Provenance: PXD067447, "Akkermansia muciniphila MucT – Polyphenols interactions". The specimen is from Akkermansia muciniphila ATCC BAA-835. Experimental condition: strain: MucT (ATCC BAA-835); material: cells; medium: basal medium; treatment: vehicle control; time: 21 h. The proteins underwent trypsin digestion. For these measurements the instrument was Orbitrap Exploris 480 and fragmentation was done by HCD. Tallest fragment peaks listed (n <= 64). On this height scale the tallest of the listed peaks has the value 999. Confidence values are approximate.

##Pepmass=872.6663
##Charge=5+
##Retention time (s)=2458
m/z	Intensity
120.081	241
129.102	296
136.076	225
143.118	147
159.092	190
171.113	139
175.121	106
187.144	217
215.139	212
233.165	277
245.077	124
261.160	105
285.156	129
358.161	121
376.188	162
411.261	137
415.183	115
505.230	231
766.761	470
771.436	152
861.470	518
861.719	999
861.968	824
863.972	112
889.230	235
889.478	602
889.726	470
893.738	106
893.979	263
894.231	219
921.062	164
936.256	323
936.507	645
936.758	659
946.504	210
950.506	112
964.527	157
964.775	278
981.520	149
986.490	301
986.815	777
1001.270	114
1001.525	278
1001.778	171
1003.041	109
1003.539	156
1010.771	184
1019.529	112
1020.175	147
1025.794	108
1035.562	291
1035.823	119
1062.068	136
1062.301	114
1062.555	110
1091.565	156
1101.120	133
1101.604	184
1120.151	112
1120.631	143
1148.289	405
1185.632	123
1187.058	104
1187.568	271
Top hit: LFDELGIEPEIYHLNEAHGLAAAFHVLAKTGSVEEVRKR
Confidence: 60%
Other contenders: none
Peak labels:
ion	m/z
y1	175.121
y21^2	1120.151
y31^3	1148.289
b2	261.160
b3	376.188
b4	505.230
a2	233.165
imm. F	120.081
imm. Y	136.076